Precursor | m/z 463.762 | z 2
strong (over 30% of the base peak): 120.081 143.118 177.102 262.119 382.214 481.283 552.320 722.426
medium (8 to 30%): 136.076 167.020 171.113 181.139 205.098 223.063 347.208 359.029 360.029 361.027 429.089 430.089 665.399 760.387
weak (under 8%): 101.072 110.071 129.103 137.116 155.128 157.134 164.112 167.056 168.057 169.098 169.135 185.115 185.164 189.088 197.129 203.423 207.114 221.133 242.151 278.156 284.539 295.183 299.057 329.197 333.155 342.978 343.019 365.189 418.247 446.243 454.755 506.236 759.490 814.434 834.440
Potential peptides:
* GFGIAVSGGR[+6.0201] | high
Theoretical neutral mass: 925.5077 Da | Share of listed intensity explained: 66% | Backbone bonds with an ion: 7 of 9 | Protein: Tight junction protein 2 (TJP2, Q9UDY2) | Residues: 43-52 | Species: Homo sapiens | Observed mass: 925.509 Da | Order not shown by the fragments: G1-F2
Annotated peaks: imm F at 120.081; internal GI-28 at 143.118; y(1)-17 at 164.112; internal GI at 171.113; a(2) at 177.102; y(1) at 181.139; b(2) at 205.098; y(2)-17 at 221.133; internal GIA at 242.151; b(3) at 262.119; y(3)-17 at 278.156; y(3) at 295.183; y(4)-17 at 365.189; y(4) at 382.214; a(5) at 418.247; b(5) at 446.243; prec-18(2+) at 454.755; y(5) at 481.283; y(6) at 552.320; y(7) at 665.399; y(8) at 722.426

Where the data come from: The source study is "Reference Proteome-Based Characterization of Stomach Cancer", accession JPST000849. Derived from Homo sapiens. Quantitative proteomic characterization of stomach (gastric) cancer cell lines using a SILAC-labelled reference proteome as an internal standard. Several gastric cancer cell lines (SNU-1, SNU-5, SNU-16, MKN-45, MKN-74) were analysed with replicates and peptide fractionation. The sample: strain: SNU-1; material: cells; health: stomach cancer; fraction: fraction 7. Enzyme: trypsin. The fragmentation method was HCD, and the measurements were made on Q Exactive.